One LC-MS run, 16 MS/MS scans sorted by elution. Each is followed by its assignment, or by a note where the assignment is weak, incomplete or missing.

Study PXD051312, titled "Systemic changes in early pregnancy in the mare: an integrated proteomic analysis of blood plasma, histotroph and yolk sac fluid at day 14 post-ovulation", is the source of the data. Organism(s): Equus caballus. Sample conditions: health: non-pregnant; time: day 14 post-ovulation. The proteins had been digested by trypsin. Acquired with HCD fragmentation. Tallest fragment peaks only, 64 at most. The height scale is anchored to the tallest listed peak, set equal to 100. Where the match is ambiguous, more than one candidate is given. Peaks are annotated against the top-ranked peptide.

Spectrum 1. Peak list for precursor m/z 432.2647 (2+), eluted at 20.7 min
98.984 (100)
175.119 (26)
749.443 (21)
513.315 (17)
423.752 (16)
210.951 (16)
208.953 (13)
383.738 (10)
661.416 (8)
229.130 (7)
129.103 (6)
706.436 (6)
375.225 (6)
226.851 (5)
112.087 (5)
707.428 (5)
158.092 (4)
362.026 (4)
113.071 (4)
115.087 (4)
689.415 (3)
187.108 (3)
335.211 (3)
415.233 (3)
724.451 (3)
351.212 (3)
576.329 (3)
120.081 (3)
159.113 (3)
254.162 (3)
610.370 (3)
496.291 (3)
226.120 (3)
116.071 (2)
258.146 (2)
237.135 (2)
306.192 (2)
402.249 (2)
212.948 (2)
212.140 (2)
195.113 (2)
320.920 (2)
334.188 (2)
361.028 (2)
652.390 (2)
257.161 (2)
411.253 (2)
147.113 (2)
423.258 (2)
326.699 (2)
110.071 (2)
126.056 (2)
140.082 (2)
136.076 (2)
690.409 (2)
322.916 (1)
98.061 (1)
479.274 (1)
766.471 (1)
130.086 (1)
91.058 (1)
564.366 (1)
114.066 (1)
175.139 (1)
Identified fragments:
* 175.12 = y1
* 513.32 = y4
* 257.16 = y4²⁺
* 335.21 = y5²⁺
* 766.47 = y6
* 383.74 = y6²⁺
* 195.11 = b2
* 351.21 = b3
* 576.33 = b5
* 689.42 = b6
* 158.09 = y1-NH3
* 496.29 = y4-NH3
* 652.39 = y5-NH3
* 326.70 = y5-NH3²⁺
* 749.44 = y6-NH3
* 375.23 = y6-NH3²⁺
* 334.19 = b3-NH3
* 661.42 = a6
* 423.26 = precursor-H2O²⁺
* 423.75 = precursor-NH3²⁺
* 479.27 = int. PRPQ
* 112.09 = immonium R-NH3
Candidate: PPRPQLR - fairly high, 95%
Mass error: +1.3 ppm
Species: Equus caballus
Specificity: one end was not made by the enzyme
Order taken from the database: P4-Q5

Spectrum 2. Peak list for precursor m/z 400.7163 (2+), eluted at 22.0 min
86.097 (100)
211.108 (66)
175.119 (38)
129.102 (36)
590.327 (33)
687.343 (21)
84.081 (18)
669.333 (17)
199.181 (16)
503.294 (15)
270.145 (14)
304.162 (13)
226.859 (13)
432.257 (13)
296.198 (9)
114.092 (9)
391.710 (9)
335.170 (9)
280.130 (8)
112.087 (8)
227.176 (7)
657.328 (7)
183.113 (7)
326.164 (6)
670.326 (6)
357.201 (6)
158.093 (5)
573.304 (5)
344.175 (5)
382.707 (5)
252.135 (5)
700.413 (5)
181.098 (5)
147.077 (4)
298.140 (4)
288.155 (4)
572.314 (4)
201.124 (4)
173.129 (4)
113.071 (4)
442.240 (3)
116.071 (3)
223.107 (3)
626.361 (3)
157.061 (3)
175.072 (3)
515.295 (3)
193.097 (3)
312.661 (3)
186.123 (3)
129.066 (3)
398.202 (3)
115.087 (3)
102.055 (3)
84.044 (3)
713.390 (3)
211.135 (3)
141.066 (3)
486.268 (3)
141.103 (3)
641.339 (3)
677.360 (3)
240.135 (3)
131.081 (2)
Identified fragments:
* 175.12 = y1
* 304.16 = y2
* 687.34 = y6
* 344.18 = y6²⁺
* 201.12 = b2
* 158.09 = y1-NH3
* 669.33 = y6-H2O
* 335.17 = y6-H2O²⁺
* 183.11 = b2-H2O
* 173.13 = a2
* 391.71 = precursor-H2O²⁺
* 84.04 = immonium E-H2O
* 86.10 = immonium L/I
* 102.06 = immonium E
* 112.09 = immonium R-NH3
Candidate: ISAPQER - low, 55%

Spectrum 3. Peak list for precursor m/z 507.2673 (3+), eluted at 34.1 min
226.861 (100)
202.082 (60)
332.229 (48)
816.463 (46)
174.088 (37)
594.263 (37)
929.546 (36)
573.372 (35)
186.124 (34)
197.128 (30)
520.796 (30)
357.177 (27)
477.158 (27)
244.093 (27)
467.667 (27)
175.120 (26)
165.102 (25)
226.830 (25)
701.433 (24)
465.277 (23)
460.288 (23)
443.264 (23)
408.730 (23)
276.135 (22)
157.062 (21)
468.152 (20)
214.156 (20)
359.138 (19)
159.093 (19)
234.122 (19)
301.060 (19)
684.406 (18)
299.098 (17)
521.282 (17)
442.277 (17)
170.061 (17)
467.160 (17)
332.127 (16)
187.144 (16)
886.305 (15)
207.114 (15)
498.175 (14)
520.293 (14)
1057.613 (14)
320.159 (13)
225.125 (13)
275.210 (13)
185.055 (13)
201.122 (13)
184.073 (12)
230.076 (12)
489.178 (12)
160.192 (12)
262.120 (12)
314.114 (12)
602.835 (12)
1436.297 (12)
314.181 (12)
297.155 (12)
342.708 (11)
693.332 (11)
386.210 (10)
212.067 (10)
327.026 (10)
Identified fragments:
* 275.21 = y2
* 332.23 = y3
* 460.29 = y4
* 573.37 = y5
* 701.43 = y6
* 816.46 = y7
* 408.73 = y7²⁺
* 929.55 = y8
* 465.28 = y8²⁺
* 1057.61 = y9
* 602.84 = y10²⁺
* 202.08 = b2
* 442.28 = y4-H2O
* 443.26 = y4-NH3
* 684.41 = y6-NH3
* 342.71 = y6-NH3²⁺
* 520.80 = y9-NH3²⁺
* 184.07 = b2-H2O
* 185.06 = b2-NH3
* 299.10 = b3-NH3
* 174.09 = a2
* 314.18 = int. QGK
* 357.18 = int. QLN[Deamidated]
Candidate: NSNFQLN[Deamidated]QLQGKK - high, 99%
Mass error: +0.7 ppm
Order taken from the database: N1-S2

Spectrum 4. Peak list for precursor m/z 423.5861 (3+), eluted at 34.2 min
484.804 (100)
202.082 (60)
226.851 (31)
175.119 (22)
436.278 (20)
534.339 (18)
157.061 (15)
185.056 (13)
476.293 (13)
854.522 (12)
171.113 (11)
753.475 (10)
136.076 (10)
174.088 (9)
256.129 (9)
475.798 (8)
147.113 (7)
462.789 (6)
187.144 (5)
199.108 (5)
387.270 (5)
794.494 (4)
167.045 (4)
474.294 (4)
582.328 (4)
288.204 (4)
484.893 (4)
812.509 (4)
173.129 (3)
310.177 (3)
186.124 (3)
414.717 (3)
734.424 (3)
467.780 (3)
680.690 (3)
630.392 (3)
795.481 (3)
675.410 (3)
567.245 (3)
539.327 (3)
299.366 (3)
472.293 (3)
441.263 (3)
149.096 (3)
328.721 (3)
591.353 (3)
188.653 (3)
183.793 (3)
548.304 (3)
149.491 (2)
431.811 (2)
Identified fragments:
* 175.12 = y1
* 288.20 = y2
* 387.27 = y3
* 436.28 = y7²⁺
* 484.80 = y8²⁺
* 534.34 = y9²⁺
* 202.08 = b2
* 753.48 = y6-NH3
* 854.52 = y7-NH3
* 475.80 = y8-H2O²⁺
* 476.29 = y8-NH3²⁺
* 185.06 = b2-NH3
* 174.09 = a2
* 171.11 = int. PT-CO
* 199.11 = int. PT
Candidate: SNVPTNIRVLR - high, 99%
Mass error: +0.3 ppm
Species: Equus caballus
Specificity: one end was not made by the enzyme
Order taken from the database: S1-N2, T5-R8

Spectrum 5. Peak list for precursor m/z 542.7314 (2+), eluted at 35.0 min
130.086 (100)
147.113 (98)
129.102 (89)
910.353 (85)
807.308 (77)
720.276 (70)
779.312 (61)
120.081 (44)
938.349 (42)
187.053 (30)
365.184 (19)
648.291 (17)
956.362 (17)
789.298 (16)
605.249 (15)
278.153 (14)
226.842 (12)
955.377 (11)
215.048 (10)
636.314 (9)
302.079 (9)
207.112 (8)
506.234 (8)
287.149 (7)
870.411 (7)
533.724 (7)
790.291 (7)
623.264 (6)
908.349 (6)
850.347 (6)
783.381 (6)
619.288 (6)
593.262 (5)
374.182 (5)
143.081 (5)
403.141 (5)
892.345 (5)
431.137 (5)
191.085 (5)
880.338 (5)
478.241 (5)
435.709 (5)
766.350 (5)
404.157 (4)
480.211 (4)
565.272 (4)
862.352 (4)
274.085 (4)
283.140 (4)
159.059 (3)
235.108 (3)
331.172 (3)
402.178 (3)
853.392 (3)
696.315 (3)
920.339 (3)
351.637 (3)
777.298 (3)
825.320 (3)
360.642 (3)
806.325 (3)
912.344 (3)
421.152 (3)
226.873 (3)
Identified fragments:
* 147.11 = y1
* 278.15 = y2
* 365.18 = y3
* 480.21 = y4
* 636.31 = y5
* 783.38 = y6
* 870.41 = y7
* 435.71 = y7²⁺
* 215.05 = b2
* 302.08 = b3
* 605.25 = b5
* 720.28 = b6
* 360.64 = b6²⁺
* 807.31 = b7
* 404.16 = b7²⁺
* 938.35 = b8
* 129.10 = y1-H2O
* 130.09 = y1-NH3
* 619.29 = y5-NH3
* 766.35 = y6-NH3
* 853.39 = y7-NH3
* 431.14 = b4-H2O
* 351.64 = b6-H2O²⁺
* 789.30 = b7-H2O
* 920.34 = b8-H2O
* 187.05 = a2
* 274.09 = a3
* 779.31 = a7
* 910.35 = a8
* 533.72 = precursor-H2O²⁺
* 207.11 = int. SF-CO
* 235.11 = int. SF
* 506.23 = int. SFRD
* 120.08 = immonium F
Candidate: C[Pyro-carbamidomethyl]ASFRDSMK - medium, 75%

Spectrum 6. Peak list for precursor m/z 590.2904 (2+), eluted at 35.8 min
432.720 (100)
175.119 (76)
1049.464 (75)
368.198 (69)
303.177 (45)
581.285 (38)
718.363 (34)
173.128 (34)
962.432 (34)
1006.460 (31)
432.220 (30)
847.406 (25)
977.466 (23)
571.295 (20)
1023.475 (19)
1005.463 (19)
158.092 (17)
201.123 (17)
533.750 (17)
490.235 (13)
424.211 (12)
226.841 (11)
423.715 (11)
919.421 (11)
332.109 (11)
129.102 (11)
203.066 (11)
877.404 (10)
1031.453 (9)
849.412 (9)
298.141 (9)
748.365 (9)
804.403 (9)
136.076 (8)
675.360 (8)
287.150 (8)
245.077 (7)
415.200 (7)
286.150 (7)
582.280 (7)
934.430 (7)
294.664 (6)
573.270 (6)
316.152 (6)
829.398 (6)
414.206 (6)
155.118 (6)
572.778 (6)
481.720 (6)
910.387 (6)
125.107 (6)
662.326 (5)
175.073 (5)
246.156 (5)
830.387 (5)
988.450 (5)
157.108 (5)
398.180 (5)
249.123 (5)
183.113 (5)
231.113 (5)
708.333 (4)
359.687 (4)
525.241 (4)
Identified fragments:
* 175.12 = y1
* 246.16 = y2
* 303.18 = y3
* 432.22 = y4
* 294.66 = y5²⁺
* 368.20 = y6²⁺
* 432.72 = y7²⁺
* 490.24 = y8²⁺
* 533.75 = y9²⁺
* 201.12 = b2
* 316.15 = b3
* 748.37 = b6
* 877.40 = b7
* 934.43 = b8
* 1005.46 = b9
* 157.11 = y1-H2O
* 158.09 = y1-NH3
* 286.15 = y3-NH3
* 414.21 = y4-H2O
* 571.30 = y5-NH3
* 718.36 = y6-NH3
* 359.69 = y6-NH3²⁺
* 847.41 = y7-NH3
* 423.72 = y7-H2O²⁺
* 424.21 = y7-NH3²⁺
* 962.43 = y8-NH3
* 481.72 = y8-NH3²⁺
* 1049.46 = y9-NH3
* 525.24 = y9-NH3²⁺
* 183.11 = b2-H2O
* 298.14 = b3-H2O
* 173.13 = a2
* 849.41 = a7
* 977.47 = a9
* 581.29 = precursor-H2O²⁺
* 175.07 = int. SD-CO
* 203.07 = int. SD
* 245.08 = int. DE
* 332.11 = int. SDE
Candidate: LSDEFREGAR - high, 99%
Mass error: -1.5 ppm
Species: Equus caballus
Specificity: one end was not made by the enzyme
Order taken from the database: none

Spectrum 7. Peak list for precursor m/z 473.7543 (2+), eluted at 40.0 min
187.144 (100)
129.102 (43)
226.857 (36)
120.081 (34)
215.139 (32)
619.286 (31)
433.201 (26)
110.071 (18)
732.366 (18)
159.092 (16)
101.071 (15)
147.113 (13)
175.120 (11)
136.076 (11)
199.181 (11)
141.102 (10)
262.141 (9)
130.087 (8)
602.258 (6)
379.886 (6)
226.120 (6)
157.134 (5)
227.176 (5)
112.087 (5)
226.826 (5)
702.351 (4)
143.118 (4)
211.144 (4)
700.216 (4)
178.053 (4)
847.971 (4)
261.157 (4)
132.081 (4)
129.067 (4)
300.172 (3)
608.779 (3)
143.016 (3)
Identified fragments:
* 147.11 = y1
* 262.14 = y2
* 433.20 = y4
* 619.29 = y5
* 732.37 = y6
* 215.14 = b2
* 129.10 = y1-H2O
* 130.09 = y1-NH3
* 602.26 = y5-NH3
* 187.14 = a2
* 199.18 = int. LI-CO
* 227.18 = int. LI
* 300.17 = int. IW
* 159.09 = immonium W
Candidate: TLIWGNN[Deamidated]K - fairly high, 85%; else TLIWGN[Deamidated]NK - very low, 10%
These differ only in where the modification sits.
Mass error: +2.2 ppm
Species: Equus caballus
Order taken from the database: T1-L2, G5-N6

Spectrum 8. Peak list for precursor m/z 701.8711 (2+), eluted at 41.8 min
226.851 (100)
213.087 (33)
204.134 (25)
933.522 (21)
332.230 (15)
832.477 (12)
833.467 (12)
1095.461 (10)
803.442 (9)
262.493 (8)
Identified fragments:
* 204.13 = y2
* 332.23 = y3
* 832.48 = y7
* 933.52 = y8
Candidate: SGPDLTWNSLKGK - fairly high, 90%
Mass error: +1.7 ppm
Species: Equus caballus
Specificity: one end was not made by the enzyme
Order taken from the database: S1-L5, W7-L10, G12-K13

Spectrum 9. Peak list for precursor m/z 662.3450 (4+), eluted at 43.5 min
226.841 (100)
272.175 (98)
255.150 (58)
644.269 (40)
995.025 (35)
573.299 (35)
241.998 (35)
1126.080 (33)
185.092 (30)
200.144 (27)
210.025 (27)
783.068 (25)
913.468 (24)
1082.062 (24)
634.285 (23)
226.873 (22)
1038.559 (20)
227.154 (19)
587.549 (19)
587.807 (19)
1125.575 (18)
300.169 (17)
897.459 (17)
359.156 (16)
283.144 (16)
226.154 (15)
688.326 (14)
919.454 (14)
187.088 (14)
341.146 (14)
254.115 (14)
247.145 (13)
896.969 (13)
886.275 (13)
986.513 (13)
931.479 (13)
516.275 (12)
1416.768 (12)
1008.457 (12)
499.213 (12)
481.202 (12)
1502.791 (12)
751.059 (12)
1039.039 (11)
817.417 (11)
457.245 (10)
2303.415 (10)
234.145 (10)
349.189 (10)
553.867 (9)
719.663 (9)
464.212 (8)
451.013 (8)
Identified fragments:
* 234.15 = y2
* 516.28 = y5
* 573.30 = y6
* 688.33 = y7
* 913.47 = y9
* 457.25 = y9²⁺
* 896.97 = y17²⁺
* 995.03 = y19²⁺
* 1038.56 = y20²⁺
* 1082.06 = y21²⁺
* 1125.58 = y22²⁺
* 783.07 = y23³⁺
* 587.55 = y23⁴⁺
* 300.17 = b2
* 986.51 = y19-NH3²⁺
* 272.18 = a2
* 359.16 = int. PSSS
* 1126.08 = y22²⁺ M+1
Candidate: WLPSSSPVTGYRVTTTPKN[Deamidated]GPGQSK - fairly high, 90%
Mass error: +2.3 ppm
Species: Equus caballus
Order taken from the database: W1-L2, P7-V8, T9-T16, P17-K18, P21-Q23, S24-K25

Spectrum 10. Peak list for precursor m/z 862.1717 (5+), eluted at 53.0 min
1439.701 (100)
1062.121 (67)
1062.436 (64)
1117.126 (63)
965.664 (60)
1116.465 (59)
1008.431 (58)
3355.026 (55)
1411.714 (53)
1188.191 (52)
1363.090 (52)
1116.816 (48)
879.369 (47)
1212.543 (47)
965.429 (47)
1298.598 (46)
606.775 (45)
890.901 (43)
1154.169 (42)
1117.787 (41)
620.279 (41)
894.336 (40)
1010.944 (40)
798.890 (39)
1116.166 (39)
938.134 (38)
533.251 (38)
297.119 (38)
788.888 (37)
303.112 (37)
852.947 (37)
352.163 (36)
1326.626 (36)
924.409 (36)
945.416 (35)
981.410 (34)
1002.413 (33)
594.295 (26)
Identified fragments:
* 533.25 = y4
* 620.28 = y5
* 879.37 = y7
* 1008.43 = y8
* 303.11 = b3
Candidate: AC[Carbamidomethyl]AQQGMVLYGWTDHSAC[Carbamidomethyl]RPAC[Carbamidomethyl]PAGMEYKEC[Carbamidomethyl]VSPC[Carbamidomethyl]TR as its M+2 isotope - low, 50%

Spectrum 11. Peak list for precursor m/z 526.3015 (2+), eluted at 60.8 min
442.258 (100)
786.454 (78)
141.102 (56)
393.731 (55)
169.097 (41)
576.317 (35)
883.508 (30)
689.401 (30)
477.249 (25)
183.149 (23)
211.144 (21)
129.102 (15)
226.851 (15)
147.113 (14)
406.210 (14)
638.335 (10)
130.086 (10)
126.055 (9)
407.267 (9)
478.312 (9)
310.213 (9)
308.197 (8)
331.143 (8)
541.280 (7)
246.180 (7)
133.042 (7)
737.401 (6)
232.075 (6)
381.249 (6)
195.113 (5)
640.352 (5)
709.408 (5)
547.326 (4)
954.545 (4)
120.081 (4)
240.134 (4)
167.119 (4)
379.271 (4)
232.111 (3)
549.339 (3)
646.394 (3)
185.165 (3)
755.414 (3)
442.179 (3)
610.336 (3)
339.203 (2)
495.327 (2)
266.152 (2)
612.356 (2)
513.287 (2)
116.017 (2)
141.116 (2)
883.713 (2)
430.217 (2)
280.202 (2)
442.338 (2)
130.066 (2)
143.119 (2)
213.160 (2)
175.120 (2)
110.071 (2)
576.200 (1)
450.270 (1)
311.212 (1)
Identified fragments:
* 147.11 = y1
* 246.18 = y2
* 406.21 = y3
* 477.25 = y4
* 576.32 = y5
* 689.40 = y6
* 786.45 = y7
* 393.73 = y7²⁺
* 883.51 = y8
* 442.26 = y8²⁺
* 954.55 = y9
* 169.10 = b2
* 266.15 = b3
* 646.39 = b7
* 129.10 = y1-H2O
* 130.09 = y1-NH3
* 141.10 = a2
* 167.12 = int. PP-CO
* 183.15 = int. PL-CO
* 185.17 = int. LV-CO
* 195.11 = int. PP
* 211.14 = int. PL
* 213.16 = int. LV
* 232.08 = int. AC[Carbamidomethyl]
* 308.20 = int. PPL
* 310.21 = int. PLV
* 331.14 = int. VAC[Carbamidomethyl]
* 381.25 = int. PLVA
* 407.27 = int. PPLV
* 541.28 = int. PLVAC[Carbamidomethyl]
* 638.34 = int. PPLVAC[Carbamidomethyl]
* 640.35 = int. PLVAC[Carbamidomethyl]V
* 133.04 = immonium C(cam)
Candidate: PAPPLVAC[Carbamidomethyl]VK - high, 99%
Mass error: -1.1 ppm
Specificity: one end was not made by the enzyme
Order taken from the database: none

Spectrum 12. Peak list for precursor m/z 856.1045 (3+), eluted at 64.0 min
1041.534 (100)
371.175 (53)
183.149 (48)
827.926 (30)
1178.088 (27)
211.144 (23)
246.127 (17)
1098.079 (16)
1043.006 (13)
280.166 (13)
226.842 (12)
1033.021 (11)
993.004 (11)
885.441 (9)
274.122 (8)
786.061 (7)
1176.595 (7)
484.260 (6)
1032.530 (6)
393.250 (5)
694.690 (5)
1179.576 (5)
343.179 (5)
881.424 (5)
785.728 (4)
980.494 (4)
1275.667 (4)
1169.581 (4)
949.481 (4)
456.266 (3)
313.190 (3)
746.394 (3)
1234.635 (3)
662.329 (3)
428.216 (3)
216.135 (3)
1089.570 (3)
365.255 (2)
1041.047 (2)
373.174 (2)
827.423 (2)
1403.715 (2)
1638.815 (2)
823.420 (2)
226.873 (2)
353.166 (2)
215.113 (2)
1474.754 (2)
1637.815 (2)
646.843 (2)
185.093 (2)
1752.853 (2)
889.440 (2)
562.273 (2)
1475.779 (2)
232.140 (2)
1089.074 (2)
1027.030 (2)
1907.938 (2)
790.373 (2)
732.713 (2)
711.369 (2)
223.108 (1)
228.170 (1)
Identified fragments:
* 949.48 = y16²⁺
* 1041.53 = y18²⁺
* 1098.08 = y19²⁺
* 1178.09 = y20²⁺
* 785.73 = y20³⁺
* 211.14 = b2
* 371.18 = b3
* 484.26 = b4
* 1032.53 = y18-H2O²⁺
* 1033.02 = y18-NH3²⁺
* 1089.07 = y19-H2O²⁺
* 1089.57 = y19-NH3²⁺
* 1169.58 = y20-NH3²⁺
* 353.17 = b3-H2O
* 183.15 = a2
* 343.18 = a3
* 456.27 = a4
* 185.09 = int. SP
* 246.13 = int. C[Carbamidomethyl]L-CO
* 274.12 = int. C[Carbamidomethyl]L
* 786.06 = y20³⁺ M+1
Candidate: LPC[Carbamidomethyl]LSPLLREPANEDETLLDNR as its M+1 isotope - low, 55%

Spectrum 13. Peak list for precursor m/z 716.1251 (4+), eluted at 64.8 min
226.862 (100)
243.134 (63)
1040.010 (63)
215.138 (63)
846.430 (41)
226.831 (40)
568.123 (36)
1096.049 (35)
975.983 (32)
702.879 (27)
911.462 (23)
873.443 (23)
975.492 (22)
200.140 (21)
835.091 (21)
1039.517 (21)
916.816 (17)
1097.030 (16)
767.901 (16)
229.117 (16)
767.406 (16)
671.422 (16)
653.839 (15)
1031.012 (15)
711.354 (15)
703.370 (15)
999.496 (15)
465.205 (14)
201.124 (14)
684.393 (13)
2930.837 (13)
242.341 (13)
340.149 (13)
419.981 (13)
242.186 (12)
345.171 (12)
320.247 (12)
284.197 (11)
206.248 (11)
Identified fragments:
* 702.88 = y13²⁺
* 767.41 = y14²⁺
* 846.43 = y16²⁺
* 975.49 = y18²⁺
* 1039.52 = y19²⁺
* 1096.05 = y20²⁺
* 873.44 = y24³⁺
* 243.13 = b2
* 215.14 = a2
* 711.35 = precursor-H2O⁴⁺
* 767.90 = y14²⁺ M+1
* 1040.01 = y19²⁺ M+1
Candidate: LEVEAKIQEEGTEVELTGRGSSEITR as its M+1 isotope - fairly high, 90%
Species: Equus caballus
Order taken from the database: L1-E2, V3-K6, G11-T12, V14-R26

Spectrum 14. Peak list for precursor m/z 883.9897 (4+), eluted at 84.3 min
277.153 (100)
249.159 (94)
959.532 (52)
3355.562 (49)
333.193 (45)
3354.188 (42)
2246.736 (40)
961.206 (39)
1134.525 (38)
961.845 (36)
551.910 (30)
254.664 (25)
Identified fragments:
* 333.19 = y2
* 959.53 = y17²⁺
* 961.21 = y26³⁺
* 277.15 = b2
* 249.16 = a2
Candidate: YLVFKPLREPGQSVPTFAVTSLLRVEAEAWK as its M+1 isotope - low, 60%

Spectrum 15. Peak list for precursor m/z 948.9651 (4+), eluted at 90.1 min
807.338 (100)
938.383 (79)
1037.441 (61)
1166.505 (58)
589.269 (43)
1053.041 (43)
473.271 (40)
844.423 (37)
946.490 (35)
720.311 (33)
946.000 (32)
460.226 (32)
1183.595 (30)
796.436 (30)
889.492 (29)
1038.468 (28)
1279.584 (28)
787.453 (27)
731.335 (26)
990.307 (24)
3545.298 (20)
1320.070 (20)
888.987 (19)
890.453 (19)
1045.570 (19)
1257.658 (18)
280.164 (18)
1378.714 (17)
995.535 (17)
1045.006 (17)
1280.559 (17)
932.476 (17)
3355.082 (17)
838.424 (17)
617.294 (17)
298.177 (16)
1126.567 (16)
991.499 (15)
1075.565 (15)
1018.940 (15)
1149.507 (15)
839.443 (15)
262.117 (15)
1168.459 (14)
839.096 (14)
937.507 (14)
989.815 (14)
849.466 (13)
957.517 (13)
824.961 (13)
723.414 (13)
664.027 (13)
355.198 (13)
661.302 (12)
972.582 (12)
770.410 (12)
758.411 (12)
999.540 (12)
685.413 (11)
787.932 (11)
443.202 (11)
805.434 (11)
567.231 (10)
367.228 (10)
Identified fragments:
* 460.23 = y4
* 589.27 = y5
* 720.31 = y6
* 807.34 = y7
* 938.38 = y8
* 1037.44 = y9
* 1166.51 = y10
* 1279.58 = y11
* 787.45 = b7
* 796.44 = b14²⁺
* 824.96 = b15²⁺
* 888.99 = b16²⁺
* 946.00 = b17²⁺
* 995.54 = b18²⁺
* 664.03 = b18³⁺
* 1053.04 = b19²⁺
* 1126.57 = b20²⁺
* 1183.60 = b21²⁺
* 838.42 = b22³⁺
* 443.20 = y4-NH3
* 1257.66 = b11-NH3
* 787.93 = b14-NH3²⁺
* 937.51 = b17-NH3²⁺
* 262.12 = int. FN
* 889.49 = b16²⁺ M+1
Candidate: NAIRGKFPLYNLGFGQNVDFNFLEVMSMENNGR as its M+1 isotope - fairly high, 95%; else NAIRGKFPLYNLGFGQNVDFN[Deamidated]FLEVMSMENNGR - very low, 5%
Deamidation and a 13C precursor both add about 1 Da.
Species: Equus caballus
Order taken from the database: N1-F7, P8-F14, N30-R33

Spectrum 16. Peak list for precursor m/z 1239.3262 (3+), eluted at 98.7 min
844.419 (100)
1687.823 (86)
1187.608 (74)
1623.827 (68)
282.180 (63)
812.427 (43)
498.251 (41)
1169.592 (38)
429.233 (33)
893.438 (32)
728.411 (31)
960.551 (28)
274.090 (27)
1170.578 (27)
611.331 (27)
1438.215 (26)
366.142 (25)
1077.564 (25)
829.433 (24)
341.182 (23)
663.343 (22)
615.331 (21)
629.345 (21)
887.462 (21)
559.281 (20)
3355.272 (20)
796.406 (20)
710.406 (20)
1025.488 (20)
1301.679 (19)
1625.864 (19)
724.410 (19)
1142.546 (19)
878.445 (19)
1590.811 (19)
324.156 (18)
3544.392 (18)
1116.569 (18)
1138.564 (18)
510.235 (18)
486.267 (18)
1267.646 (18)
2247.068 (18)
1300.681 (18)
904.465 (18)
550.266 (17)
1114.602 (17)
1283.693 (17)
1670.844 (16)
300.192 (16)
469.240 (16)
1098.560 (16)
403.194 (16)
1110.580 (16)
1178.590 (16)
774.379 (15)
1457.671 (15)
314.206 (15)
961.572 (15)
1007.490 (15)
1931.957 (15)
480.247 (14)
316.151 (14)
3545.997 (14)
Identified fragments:
* 550.27 = y4
* 663.34 = y5
* 893.44 = y7
* 1077.56 = y9
* 1178.59 = y10
* 1590.81 = y13
* 1687.82 = y14
* 844.42 = y14²⁺
* 300.19 = b3
* 615.33 = b6
* 728.41 = b7
* 486.27 = y4-CH4SO
* 774.38 = y6-H2O
* 1114.60 = y10-CH4SO
* 1300.68 = y11-CH4SO
* 1623.83 = y14-CH4SO
* 282.18 = b3-H2O
* 710.41 = b7-H2O
* 314.21 = int. SLL
* 316.15 = int. LSD
* 324.16 = int. PPE
* 429.23 = int. LLSD
* 510.24 = int. PPEW
* 1301.68 = y11-CH4SO M+1
Candidate: VSLLSDLLPADFKSQLQTAPPEWTALTEIQQM[Oxidation]K as its M+1 isotope - low, 50%; else VSLLSDLLPADFKSQLQ[Deamidated]TAPPEWTALTEIQQM[Oxidation]K - very low, 25%; else VSLLSDLLPADFKSQ[Deamidated]LQTAPPEWTALTEIQQM[Oxidation]K - very low, 15%
Deamidation and a 13C precursor both add about 1 Da.